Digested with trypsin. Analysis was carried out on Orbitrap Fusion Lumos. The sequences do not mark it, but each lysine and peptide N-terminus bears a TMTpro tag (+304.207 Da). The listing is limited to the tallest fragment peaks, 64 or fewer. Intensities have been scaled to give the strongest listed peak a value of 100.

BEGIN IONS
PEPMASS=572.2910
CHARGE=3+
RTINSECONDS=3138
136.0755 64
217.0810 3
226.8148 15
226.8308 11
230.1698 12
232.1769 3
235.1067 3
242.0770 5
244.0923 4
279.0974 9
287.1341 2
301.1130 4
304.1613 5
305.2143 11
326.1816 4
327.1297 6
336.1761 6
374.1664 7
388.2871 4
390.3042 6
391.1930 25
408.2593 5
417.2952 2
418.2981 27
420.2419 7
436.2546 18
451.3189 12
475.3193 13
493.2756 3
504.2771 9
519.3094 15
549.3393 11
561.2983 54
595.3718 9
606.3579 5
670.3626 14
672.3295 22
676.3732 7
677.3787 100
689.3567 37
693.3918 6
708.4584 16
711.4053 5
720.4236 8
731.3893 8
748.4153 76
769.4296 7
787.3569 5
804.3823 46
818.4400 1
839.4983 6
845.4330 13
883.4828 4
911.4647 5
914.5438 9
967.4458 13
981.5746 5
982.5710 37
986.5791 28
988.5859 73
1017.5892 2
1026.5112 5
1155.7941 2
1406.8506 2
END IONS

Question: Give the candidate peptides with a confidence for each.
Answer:
  IGSDAYN(deam)QGLSER | 99%

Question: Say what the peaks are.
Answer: 677.38 = b4, 748.42 = b5, 136.08 = imm. Y, 561.30 = y5, 804.38 = y7, 689.36 = y6, 418.30 = b1, 391.19 = y3, 672.33 = y6-NH3, 967.45 = y8, 475.32 = b2, 305.21 = intact tag, 279.10 = internal YN(deam), 504.28 = y4, 720.42 = a5, 374.17 = y3-NH3, 390.30 = a1, 336.18 = y6-H2O++, 787.36 = y7-NH3, 304.16 = y2, 1026.51 = b7, 244.09 = internal N(deam)Q, 301.11 = internal N(deam)QG, 235.11 = internal AY, 217.08 = internal SE, 287.13 = y2-NH3

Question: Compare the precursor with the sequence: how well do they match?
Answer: The calculated m/z equals 572.2904; accordingly, the error equals +1.0 ppm.

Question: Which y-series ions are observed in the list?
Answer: y2, y3, y4, y5, y6, y7 and y8.

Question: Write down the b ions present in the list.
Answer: b1, b2, b4, b5 and b7.